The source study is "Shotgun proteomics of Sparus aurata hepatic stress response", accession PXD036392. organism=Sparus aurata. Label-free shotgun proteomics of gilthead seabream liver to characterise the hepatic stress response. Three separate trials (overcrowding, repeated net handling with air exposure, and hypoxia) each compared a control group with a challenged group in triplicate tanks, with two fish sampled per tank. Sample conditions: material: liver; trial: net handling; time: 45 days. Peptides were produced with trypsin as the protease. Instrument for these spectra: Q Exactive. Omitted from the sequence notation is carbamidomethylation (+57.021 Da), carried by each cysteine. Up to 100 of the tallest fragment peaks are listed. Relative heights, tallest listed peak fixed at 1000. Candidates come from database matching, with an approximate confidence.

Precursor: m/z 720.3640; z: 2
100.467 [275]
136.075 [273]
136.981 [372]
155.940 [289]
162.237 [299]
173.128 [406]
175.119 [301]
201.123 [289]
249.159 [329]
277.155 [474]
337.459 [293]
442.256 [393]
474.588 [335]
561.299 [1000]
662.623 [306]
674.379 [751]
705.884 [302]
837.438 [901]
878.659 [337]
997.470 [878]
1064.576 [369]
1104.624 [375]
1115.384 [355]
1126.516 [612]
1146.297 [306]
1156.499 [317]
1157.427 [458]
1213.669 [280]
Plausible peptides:
#1 LSIECYLSALDR [confident, 99%]
Mods: only the fixed ones
Monoisotopic mass: 1438.7126 Da
Intensity explained: 52%
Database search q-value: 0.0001
Protein: Hydroxymethylglutaryl-CoA synthase (HMGCS1, A0A671Y364)
Location: 220-231
Order not fixed by the main ion series: L1-S2, S8-D11
Peak labels:
y5: 561.30
y7: 837.44
y8: 997.47
y6: 674.38
y9: 1126.52
int. YL: 277.16
a2: 173.13
int. YL-CO: 249.16
y1: 175.12
b2: 201.12
imm. Y: 136.08